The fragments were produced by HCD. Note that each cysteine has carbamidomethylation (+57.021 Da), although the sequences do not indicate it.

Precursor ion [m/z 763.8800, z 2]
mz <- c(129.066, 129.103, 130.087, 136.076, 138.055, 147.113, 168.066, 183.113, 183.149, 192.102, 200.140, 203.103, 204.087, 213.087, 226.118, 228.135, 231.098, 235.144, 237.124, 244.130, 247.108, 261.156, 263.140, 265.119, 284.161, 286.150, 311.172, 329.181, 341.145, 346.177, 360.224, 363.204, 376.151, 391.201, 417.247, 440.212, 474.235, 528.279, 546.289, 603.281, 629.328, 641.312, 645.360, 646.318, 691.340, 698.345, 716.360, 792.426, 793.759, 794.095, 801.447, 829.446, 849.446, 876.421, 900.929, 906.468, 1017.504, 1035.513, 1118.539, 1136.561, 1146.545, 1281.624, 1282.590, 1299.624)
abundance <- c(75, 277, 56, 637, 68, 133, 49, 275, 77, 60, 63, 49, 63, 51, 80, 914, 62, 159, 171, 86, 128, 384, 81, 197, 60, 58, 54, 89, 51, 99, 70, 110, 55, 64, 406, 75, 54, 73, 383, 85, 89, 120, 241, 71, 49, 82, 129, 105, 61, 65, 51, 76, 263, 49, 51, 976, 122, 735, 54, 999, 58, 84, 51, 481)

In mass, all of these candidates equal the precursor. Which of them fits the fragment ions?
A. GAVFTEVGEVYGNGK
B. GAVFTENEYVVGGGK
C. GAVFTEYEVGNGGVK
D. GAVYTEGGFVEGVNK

Choice D, GAVYTEGGFVEGVNK. Matched b and y ions by option: 4 for A, 6 for B, 5 for C and 15 for D.

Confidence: firm, 99%
Fragment assignments: y11 1136.561 | y9 906.468 | b3 228.135 | y10 1035.513 | immonium Y 136.076 | y12 1299.624 | y4 417.247 | y2 261.156 | y5 546.289 | y1-H2O 129.103 | y8 849.446 | y6 645.360 | YT internal 265.119 | YT-CO internal 237.124 | VY-CO internal 235.144 | y1 147.113 | YT-H2O internal 247.108 | y10-H2O 1017.504 | y12-H2O(2+) 641.312 | a4 363.204 | y7 792.426 | y2-NH3 244.130 | b6-H2O 603.281 | y12-H2O 1281.624 | VY internal 263.140 | b2 129.066 | y5-H2O 528.279 | y3 360.224 | b4 391.201 | a3 200.140 | TE internal 231.098 | y1-NH3 130.087 | b5-H2O 474.235 | TE-H2O internal 213.087 | y12-NH3 1282.590 | TE-CO internal 203.103 | y13-NH3(2+) 691.340